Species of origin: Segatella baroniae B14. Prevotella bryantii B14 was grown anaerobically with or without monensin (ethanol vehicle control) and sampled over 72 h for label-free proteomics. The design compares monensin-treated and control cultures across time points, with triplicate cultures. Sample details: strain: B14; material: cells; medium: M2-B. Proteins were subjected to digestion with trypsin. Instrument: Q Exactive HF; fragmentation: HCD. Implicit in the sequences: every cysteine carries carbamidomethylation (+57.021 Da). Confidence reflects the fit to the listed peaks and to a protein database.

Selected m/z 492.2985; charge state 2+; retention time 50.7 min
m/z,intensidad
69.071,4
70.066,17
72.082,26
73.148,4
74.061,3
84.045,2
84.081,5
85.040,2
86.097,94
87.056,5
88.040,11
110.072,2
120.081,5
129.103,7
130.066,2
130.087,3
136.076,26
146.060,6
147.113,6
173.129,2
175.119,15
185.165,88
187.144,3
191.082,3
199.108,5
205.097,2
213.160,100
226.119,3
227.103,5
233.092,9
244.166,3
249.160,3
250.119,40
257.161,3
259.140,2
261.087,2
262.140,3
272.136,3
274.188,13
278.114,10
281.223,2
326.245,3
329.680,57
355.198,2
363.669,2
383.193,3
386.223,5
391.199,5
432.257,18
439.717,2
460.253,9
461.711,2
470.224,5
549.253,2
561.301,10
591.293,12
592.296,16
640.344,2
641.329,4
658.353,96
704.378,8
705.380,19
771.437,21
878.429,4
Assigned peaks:
175.119	y1 +R
432.257	y4 +GVT
561.301	y5 +E
658.353	y6 +P
329.680	y6++
771.437	y7 +I
386.223	y7++
213.160	b2 +VI
326.245	b3 +I
259.140	y2-NH3
640.344	y6-H2O
641.329	y6-NH3
185.165	a2
199.108	int PE-CO
227.103	int PE
383.193	int PEGV
70.066	imm. P
72.082	imm. V
74.061	imm. T
84.045	imm. E-H2O
86.097	imm. L/I
Ranking:
  VIIPEGVTR (0.99)
Modified residues: none
Chemical formula: C44H78N12O13
Precursor mass error: +1.3 ppm
Intensity explained: 68%
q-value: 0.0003
Residues whose order the peaks leave open: V1-I2, G6-T8
Another precursor seems to contribute: NYLMGEVR, 2+, precursor 491.25. Ions: y2 274.188, b2 278.114, b3 391.199, y4 460.253, y5 591.293, y6 704.378